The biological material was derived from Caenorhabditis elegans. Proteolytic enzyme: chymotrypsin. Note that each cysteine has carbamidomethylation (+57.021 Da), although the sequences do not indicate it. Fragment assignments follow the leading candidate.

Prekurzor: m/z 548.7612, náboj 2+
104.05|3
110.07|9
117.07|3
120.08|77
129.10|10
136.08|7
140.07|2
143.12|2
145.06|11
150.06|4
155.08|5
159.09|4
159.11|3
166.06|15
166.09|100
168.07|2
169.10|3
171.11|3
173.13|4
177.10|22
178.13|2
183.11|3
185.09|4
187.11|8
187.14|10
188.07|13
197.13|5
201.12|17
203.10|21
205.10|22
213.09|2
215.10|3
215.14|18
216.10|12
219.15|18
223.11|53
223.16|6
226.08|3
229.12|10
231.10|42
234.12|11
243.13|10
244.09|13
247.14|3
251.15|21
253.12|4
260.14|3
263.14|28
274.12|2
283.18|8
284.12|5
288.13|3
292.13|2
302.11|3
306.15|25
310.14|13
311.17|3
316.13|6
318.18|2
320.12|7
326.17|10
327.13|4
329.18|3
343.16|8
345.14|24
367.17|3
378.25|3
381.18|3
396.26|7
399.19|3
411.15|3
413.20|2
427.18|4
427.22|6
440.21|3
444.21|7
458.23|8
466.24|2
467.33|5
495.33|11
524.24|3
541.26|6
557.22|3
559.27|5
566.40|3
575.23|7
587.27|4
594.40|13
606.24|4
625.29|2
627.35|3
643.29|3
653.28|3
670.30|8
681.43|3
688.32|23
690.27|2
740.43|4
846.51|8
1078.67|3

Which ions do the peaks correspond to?
- y1 +F, 166.09
- y2 +G, 223.11
- y3 +S, 310.14
- b2 +TE, 231.10
- b5 +ITN, 559.27
- b6 +E, 688.32
- y2-H2O, 205.10
- y3-H2O, 292.13
- b2-H2O, 213.09
- b3-H2O, 326.17
- b4-H2O, 427.22
- b5-H2O, 541.26
- b6-H2O, 670.30
- a2, 203.10
- int. ITN-H2O, 311.17
- int. TNE-H2O, 327.13
- int. ITN, 329.18
- int. NEV, 343.16
- int. TNE, 345.14
- int. TNEV, 444.21
- int. EITN, 458.23
- F immonium, 120.08

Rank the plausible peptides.
TEITNEVSGF [99%]

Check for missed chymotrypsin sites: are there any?
Zero missed sites.

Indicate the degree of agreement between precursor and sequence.
Against the calculated m/z of 548.7615, the error is -0.5 ppm.

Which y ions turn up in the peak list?
y1, y2 and y3.